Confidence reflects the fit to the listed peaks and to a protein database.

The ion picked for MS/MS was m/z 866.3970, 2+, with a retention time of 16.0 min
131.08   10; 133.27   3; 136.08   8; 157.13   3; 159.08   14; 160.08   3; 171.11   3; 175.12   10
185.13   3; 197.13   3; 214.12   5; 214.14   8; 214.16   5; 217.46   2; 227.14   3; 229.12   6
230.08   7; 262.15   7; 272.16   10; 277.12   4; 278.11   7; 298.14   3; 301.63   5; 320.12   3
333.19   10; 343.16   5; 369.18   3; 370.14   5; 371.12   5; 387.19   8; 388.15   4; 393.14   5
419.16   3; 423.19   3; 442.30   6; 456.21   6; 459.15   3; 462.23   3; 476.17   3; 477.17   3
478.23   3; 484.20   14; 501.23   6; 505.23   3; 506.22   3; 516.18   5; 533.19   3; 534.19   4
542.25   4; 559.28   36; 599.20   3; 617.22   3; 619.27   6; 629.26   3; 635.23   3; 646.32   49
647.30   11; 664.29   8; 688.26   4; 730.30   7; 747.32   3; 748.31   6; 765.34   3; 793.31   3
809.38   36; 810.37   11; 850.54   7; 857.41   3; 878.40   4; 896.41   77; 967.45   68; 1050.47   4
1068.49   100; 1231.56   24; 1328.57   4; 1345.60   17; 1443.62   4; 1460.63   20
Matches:
1. SAIDNYTASYSPEASR, probability 0.99
Bonds covered: 13 of 15; Measured neutral mass: 1730.779 Da
Ion assignments:
- 1068.49: y10
- 896.41: y8
- 967.45: y9
- 646.32: y6
- 559.28: y5
- 809.38: y7
- 1231.56: y11
- 1460.63: y13
- 1345.60: y12
- 159.08: b2
- 484.20: b5-NH3
- 333.19: y3
- 131.08: a2
- 175.12: y1
- 272.16: b3
- 136.08: imm(Y)
- 664.29: b6
- 387.19: b4
- 230.08: int DN
- 278.11: int NY
- 262.15: y2
- 748.31: b7-NH3
- 501.23: b5
- 229.12: int ID
- 343.16: int IDN
- 393.14: int DNY
- 878.40: y8-H2O
- 1328.57: y12-NH3
- 369.18: b4-H2O
- 298.14: int PEA
- 185.13: int AI
- 765.34: b7
- 506.22: int IDNY
- 423.19: int YTAS
- 157.13: int AI-CO

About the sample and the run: Digestion of the proteins employed trypsin. Spectra were recorded on Q Exactive HF using HCD fragmentation.